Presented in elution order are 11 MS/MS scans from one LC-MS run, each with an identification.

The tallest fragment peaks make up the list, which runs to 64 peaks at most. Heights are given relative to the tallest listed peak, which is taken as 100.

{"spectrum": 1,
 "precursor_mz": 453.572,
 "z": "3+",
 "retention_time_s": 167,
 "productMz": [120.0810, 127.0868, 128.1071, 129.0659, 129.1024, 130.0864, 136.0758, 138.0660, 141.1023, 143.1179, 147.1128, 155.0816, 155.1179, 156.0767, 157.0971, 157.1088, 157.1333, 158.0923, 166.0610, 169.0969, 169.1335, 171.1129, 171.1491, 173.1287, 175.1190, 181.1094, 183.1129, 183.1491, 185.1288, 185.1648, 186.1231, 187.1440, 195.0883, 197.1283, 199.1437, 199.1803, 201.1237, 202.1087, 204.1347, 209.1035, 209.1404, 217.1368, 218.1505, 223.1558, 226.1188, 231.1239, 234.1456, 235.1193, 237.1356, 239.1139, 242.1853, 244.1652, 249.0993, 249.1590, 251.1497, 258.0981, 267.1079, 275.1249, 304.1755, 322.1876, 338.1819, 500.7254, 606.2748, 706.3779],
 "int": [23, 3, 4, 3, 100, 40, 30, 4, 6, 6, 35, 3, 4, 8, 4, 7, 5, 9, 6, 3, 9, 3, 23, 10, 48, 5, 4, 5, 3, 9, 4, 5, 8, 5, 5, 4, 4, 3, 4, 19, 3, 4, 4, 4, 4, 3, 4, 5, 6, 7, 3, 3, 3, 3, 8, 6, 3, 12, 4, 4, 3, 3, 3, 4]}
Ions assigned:
147.1128: y1 +K
244.1652: y4 2+ +QLV
275.1249: b2 +HH
138.0660: b2 2+
606.2748: b5 +TMV
500.7254: b8 2+ +HEQ
129.1024: y1-H2O
130.0864: y1-NH3
Interpretation: HHTMVHEQLVK (95%)
PTMs: none

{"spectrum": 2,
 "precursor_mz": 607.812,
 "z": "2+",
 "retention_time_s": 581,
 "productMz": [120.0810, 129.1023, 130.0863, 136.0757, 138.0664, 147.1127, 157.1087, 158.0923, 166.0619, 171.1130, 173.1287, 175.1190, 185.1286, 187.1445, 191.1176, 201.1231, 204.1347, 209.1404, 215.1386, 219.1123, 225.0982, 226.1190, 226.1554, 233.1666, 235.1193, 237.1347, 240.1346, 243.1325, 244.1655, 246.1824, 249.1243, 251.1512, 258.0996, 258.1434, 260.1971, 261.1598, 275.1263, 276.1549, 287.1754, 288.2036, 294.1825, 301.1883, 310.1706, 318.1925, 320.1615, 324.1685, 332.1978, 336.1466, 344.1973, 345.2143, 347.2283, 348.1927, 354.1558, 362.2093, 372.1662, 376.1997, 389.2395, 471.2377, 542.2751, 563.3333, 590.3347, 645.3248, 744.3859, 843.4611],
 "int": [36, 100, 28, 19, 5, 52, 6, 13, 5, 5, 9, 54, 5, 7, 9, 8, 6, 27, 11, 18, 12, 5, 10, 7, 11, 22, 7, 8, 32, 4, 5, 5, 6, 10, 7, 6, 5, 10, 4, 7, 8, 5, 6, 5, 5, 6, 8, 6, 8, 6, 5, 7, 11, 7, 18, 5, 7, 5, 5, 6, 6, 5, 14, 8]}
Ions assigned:
147.1127: y1 +K
244.1655: y2 +P
345.2143: y3 +T
645.3248: y6 +AND
744.3859: y7 +V
843.4611: y8 +V
372.1662: b3 +FSH
471.2377: b4 +V
129.1023: y1-H2O
130.0863: y1-NH3
226.1554: y2-H2O
354.1558: b3-H2O
324.1685: internal-SHV
120.0810: immonium F
Interpretation: FSHVVANDTPK (99%)
PTMs: none

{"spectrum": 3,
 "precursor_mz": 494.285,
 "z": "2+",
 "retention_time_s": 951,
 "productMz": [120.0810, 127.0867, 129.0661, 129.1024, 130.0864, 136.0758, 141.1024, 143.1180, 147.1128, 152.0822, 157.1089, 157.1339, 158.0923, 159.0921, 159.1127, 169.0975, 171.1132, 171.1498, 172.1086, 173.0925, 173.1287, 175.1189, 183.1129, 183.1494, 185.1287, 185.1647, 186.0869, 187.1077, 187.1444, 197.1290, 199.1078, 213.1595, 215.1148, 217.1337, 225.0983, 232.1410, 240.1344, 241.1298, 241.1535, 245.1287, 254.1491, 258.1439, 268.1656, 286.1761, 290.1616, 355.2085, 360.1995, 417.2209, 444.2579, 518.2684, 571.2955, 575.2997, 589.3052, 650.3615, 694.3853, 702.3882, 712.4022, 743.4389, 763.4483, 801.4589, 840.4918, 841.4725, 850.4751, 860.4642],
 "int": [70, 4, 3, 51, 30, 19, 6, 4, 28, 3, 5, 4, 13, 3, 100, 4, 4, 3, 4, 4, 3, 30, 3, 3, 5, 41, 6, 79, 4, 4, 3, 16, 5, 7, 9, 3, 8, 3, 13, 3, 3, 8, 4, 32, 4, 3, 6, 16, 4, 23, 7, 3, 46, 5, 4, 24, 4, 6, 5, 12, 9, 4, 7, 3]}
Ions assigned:
175.1189: y1 +R
232.1410: y2 +G
360.1995: y4 +GA
417.2209: y5 +G
518.2684: y6 +T
589.3052: y7 +A
702.3882: y8 +I
801.4589: y9 +V
187.1077: b2 +SV
286.1761: b3 +V
157.1089: y1-H2O
158.0923: y1-NH3
215.1148: y2-NH3
571.2955: y7-H2O
169.0975: b2-H2O
268.1656: b3-H2O
159.1127: a2
129.0661: internal-GA
157.1339: internal-IA-CO
173.0925: internal-AT
185.1287: internal-IA
185.1647: internal-VI-CO
186.0869: internal-GGA
213.1595: internal-VI
Interpretation: SVVIATGGAGR (99%)
PTMs: none

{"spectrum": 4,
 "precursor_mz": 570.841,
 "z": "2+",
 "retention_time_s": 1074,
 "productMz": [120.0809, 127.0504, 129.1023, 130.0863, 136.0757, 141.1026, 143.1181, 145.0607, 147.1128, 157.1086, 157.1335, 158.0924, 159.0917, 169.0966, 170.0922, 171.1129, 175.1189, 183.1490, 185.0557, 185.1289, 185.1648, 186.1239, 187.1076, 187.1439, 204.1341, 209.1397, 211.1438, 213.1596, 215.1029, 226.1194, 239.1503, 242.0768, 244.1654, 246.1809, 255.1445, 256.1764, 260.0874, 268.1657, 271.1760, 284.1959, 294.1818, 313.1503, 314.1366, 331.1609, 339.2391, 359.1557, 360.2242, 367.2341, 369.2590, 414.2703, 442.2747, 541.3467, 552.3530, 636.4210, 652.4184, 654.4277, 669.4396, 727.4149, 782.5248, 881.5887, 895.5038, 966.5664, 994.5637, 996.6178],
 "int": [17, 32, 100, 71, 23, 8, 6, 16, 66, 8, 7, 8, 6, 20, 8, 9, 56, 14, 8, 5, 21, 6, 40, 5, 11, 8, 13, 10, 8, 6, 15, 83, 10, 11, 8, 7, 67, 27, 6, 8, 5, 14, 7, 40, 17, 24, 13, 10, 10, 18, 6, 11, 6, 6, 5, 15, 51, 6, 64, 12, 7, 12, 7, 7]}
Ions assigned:
147.1128: y1 +K
246.1809: y2 +V
414.2703: y4 +PA
669.4396: y6 +VR
782.5248: y7 +I
881.5887: y8 +V
996.6178: y9 +D
145.0607: b2 +GS
260.0874: b3 +D
359.1557: b4 +V
727.4149: b7 +IVR
895.5038: b9 +PA
994.5637: b10 +V
129.1023: y1-H2O
130.0863: y1-NH3
652.4184: y6-NH3
127.0504: b2-H2O
242.0768: b3-H2O
331.1609: a4
966.5664: a10
141.1026: internal-PA-CO
143.1181: internal-AV-CO
169.0966: internal-PA
171.1129: internal-AV
185.1648: internal-VI-CO
187.1076: internal-DV-CO
213.1596: internal-VI
215.1029: internal-DV
256.1764: internal-VR
268.1657: internal-PAV
369.2590: internal-IVR
Interpretation: GSDVIVRPAVK (99%)
PTMs: none

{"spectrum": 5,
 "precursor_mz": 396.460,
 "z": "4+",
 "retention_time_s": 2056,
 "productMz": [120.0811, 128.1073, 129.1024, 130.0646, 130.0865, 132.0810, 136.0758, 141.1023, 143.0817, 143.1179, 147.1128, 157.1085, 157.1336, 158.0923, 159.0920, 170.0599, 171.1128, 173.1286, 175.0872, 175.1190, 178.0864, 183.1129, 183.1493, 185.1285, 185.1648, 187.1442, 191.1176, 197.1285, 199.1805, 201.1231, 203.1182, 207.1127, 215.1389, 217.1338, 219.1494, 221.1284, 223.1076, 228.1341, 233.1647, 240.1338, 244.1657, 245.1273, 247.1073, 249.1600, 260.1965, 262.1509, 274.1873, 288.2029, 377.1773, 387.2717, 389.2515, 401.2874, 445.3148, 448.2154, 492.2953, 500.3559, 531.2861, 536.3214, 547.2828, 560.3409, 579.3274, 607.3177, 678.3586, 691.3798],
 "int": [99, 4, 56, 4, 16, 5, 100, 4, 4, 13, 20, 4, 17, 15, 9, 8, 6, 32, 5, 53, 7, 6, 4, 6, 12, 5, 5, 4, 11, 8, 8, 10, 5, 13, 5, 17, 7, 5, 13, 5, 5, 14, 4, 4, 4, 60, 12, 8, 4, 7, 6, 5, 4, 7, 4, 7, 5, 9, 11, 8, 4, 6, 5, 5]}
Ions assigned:
175.1190: y1 +R
262.1509: y2 +S
377.1773: y3 +D
448.2154: y4 +A
547.2828: y5 +V
157.1085: y1-H2O
158.0923: y1-NH3
245.1273: y2-NH3
143.1179: internal-VA-CO
171.1128: internal-VA
120.0811: immonium F
136.0758: immonium Y
Interpretation: KRPFYNMVVADSR (90%)
PTMs: none

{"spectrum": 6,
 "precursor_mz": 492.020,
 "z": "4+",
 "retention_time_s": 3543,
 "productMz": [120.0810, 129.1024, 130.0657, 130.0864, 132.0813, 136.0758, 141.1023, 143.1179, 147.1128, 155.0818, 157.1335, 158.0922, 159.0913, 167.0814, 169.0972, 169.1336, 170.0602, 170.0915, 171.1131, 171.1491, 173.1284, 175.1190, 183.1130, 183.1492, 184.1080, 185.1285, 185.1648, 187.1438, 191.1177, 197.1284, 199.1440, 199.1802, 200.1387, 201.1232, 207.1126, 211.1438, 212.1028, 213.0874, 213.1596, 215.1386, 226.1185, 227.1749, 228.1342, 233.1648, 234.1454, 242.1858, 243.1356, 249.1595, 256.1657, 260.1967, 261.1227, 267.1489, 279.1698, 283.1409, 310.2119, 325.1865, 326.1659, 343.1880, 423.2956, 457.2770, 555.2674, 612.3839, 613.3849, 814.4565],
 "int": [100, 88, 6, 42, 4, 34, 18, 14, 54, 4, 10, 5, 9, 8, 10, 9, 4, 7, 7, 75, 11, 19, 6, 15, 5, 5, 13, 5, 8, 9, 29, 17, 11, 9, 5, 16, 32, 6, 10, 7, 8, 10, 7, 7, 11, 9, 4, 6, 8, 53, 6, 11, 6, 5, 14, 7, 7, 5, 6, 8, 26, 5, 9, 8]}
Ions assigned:
147.1128: y1 +K
260.1967: y2 +L
814.4565: y6
199.1440: b2 +VV
129.1024: y1-H2O
130.0864: y1-NH3
171.1491: a2
242.1858: a3
283.1409: internal-APN
325.1865: internal-PNL
555.2674: internal-DWRP
159.0913: immonium W
Interpretation: VVAPNLEANKDWRPDLK (90%)
PTMs: none

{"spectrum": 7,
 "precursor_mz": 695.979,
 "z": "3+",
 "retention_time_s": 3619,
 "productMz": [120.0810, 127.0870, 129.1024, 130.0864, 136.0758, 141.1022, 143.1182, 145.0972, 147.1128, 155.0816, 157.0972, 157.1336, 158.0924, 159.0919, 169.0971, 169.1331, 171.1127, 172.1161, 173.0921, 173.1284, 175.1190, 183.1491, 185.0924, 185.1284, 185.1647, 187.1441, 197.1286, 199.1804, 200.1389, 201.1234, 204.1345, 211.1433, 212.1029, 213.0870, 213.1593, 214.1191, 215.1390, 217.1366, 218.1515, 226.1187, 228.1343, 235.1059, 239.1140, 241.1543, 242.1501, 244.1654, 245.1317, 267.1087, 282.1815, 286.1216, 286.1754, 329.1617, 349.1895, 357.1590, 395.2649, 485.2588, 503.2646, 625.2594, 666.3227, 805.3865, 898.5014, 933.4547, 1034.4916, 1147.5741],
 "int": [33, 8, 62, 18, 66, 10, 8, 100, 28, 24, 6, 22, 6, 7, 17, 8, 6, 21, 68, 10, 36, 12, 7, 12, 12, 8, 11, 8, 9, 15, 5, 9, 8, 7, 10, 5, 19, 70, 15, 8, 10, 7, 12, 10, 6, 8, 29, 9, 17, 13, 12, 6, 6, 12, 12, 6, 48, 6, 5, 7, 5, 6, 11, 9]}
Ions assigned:
147.1128: y1 +K
218.1515: y2 +A
349.1895: y3 +M
503.2646: y5 +PG
666.3227: y6 +Y
173.0921: b2 +TA
286.1754: b3 +I
129.1024: y1-H2O
130.0864: y1-NH3
200.1389: y2-H2O
201.1234: y2-NH3
155.0816: b2-H2O
145.0972: a2
242.1501: internal-IAG
286.1216: internal-PGM
357.1590: internal-PGMA
136.0758: immonium Y
Interpretation: TAIAGETHEYTDMYPGMAK (90%)
PTMs: none

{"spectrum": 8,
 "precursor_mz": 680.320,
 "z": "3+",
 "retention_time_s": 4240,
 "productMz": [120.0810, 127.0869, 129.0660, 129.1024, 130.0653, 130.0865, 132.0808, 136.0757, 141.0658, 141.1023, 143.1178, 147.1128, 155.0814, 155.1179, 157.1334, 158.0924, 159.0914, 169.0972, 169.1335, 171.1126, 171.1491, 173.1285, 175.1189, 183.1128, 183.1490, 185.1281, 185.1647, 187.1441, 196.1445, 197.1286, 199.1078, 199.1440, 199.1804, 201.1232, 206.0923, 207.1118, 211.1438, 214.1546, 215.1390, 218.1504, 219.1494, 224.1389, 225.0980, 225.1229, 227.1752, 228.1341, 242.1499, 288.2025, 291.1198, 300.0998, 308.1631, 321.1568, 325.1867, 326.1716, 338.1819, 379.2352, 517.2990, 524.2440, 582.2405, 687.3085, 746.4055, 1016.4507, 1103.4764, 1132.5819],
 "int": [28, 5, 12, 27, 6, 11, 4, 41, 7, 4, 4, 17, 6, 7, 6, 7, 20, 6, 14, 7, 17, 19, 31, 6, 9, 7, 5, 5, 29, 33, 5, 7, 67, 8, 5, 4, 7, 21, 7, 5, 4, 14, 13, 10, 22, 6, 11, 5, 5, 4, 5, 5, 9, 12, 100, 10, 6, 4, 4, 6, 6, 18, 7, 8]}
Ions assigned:
175.1189: y1 +R
338.1819: y2 +Y
524.2440: y4 +AD
687.3085: y5 +Y
1016.4507: y8 +PTM
1103.4764: y9 +S
242.1499: b2 +QL
158.0924: y1-NH3
321.1568: y2-NH3
224.1389: b2-H2O
225.1229: b2-NH3
325.1867: b3-H2O
326.1716: b3-NH3
214.1546: a2
136.0757: immonium Y
159.0914: immonium W
Interpretation: QLTVWGNHSPTMYADYR (90%)
PTMs: none

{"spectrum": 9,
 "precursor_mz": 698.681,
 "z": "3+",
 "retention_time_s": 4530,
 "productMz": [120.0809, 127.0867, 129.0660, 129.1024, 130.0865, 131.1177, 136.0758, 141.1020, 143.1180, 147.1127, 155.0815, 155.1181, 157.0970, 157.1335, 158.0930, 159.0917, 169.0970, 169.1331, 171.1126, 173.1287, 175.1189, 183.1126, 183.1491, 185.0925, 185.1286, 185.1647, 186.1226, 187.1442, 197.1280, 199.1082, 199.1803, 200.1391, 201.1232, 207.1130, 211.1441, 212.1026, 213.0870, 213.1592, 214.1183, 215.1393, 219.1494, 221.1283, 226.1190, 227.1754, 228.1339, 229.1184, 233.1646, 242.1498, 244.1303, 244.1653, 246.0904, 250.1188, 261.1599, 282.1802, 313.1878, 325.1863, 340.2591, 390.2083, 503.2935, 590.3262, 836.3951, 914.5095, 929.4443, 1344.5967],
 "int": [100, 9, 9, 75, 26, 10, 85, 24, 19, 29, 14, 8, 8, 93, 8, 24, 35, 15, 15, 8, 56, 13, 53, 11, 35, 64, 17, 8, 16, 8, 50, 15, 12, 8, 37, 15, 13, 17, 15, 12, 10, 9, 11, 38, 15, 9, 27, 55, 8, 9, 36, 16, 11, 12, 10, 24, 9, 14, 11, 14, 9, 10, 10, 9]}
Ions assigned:
175.1189: y1 +R
390.2083: y3 +SQ
503.2935: y4 +L
590.3262: y5 +S
929.4443: y8 +HSD
1344.5967: y11 +WND
185.1286: b2 +AI
242.1498: b3 +G
313.1878: b4 +A
158.0930: y1-NH3
157.1335: a2
226.1190: internal-GAP
282.1802: internal-API
325.1863: internal-PIN
159.0917: immonium W
Interpretation: AIGAPINIWNDHSDSLSQR (90%)
PTMs: none

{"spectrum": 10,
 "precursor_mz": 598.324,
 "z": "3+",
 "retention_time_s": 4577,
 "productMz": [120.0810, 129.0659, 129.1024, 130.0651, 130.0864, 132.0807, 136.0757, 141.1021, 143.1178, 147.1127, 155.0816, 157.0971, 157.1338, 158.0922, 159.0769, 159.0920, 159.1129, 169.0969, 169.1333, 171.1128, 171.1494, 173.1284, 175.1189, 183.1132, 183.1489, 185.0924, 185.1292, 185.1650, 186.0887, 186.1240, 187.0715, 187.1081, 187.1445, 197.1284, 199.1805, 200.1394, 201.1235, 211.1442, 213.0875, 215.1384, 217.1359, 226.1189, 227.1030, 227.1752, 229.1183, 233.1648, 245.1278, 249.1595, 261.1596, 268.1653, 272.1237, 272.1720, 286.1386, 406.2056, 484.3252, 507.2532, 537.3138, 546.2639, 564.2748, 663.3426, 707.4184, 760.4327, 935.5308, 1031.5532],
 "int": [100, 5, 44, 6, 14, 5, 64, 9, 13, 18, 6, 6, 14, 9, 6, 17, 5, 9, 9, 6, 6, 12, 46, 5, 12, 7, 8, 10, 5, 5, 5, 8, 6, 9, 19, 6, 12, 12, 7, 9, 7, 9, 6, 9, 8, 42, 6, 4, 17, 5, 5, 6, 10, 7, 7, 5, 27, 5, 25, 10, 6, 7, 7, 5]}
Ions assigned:
175.1189: y1 +R
406.2056: y4 +GSS
507.2532: y5 +T
564.2748: y6 +G
663.3426: y7 +V
186.1240: b2 +KG
760.4327: b7
1031.5532: b10 +VGD
158.0922: y1-NH3
245.1278: y2-NH3
546.2639: y6-H2O
169.0969: b2-NH3
272.1720: a3
272.1237: internal-VGD
136.0757: immonium Y
Interpretation: KGNLIAYVGDVVGTGSSR (90%)
PTMs: none

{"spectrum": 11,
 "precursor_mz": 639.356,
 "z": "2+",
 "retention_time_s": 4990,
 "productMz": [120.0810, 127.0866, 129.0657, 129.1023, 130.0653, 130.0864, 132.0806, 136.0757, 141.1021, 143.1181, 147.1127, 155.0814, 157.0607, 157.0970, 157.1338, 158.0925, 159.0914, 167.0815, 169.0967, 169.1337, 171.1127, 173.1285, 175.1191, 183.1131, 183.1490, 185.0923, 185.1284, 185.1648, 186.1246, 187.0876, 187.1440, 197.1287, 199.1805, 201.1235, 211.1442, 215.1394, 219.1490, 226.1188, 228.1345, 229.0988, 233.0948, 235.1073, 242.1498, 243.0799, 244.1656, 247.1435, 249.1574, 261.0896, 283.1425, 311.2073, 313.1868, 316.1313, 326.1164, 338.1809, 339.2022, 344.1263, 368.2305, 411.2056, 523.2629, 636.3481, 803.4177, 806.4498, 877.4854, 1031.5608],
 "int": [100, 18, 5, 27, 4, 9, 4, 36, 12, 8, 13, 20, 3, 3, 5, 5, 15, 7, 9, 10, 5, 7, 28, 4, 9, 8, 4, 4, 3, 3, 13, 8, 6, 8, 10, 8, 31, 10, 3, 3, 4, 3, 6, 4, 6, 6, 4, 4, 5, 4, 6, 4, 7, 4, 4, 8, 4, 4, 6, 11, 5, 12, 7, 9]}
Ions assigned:
175.1191: y1 +R
338.1809: y2 +Y
523.2629: y4 +NA
636.3481: y5 +L
806.4498: y7 +GL
877.4854: y8 +A
1031.5608: y10 +GP
247.1435: b2 +FV
158.0925: y1-NH3
219.1490: a2
127.0866: internal-GP-CO
129.0657: internal-AG
129.1023: internal-VG-CO
141.1021: internal-PA-CO
143.1181: internal-GL-CO
155.0814: internal-GP
157.0970: internal-VG
169.0967: internal-PA
171.1127: internal-GL
226.1188: internal-GPA
228.1345: internal-LN
235.1073: internal-AY
242.1498: internal-AGL
339.2022: internal-PAGL
120.0810: immonium F
136.0757: immonium Y
Interpretation: FVGPAGLLNAYR (99%)
PTMs: none

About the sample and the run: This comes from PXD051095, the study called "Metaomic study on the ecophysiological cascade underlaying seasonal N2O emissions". The enzyme used for digestion was trypsin. Mass spectrometer Q Exactive Plus, fragmentation HCD.